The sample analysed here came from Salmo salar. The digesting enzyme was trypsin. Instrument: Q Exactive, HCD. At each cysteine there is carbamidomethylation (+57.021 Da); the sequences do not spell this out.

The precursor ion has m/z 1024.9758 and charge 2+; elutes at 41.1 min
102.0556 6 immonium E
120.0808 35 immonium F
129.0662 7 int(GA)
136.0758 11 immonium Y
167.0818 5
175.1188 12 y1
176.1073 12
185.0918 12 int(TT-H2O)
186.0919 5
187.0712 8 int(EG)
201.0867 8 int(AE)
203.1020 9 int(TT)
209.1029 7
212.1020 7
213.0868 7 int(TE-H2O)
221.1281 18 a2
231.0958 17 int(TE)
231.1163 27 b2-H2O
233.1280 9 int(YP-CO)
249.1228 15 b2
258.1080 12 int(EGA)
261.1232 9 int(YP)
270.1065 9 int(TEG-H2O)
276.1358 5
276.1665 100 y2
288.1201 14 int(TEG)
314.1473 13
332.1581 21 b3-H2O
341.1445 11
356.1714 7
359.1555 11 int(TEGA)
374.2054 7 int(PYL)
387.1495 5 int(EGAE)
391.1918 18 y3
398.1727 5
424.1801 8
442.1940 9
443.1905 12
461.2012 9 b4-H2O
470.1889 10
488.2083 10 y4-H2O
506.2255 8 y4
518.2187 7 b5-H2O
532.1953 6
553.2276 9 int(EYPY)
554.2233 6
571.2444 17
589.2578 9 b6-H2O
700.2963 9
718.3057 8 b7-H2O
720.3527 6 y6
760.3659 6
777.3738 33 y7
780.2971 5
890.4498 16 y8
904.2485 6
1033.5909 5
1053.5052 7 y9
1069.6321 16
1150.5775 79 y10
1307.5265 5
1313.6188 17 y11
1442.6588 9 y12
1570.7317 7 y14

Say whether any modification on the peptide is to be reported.
No reportable modification.

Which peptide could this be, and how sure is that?
FTTEGAEYPYLGTLDDTR (firm)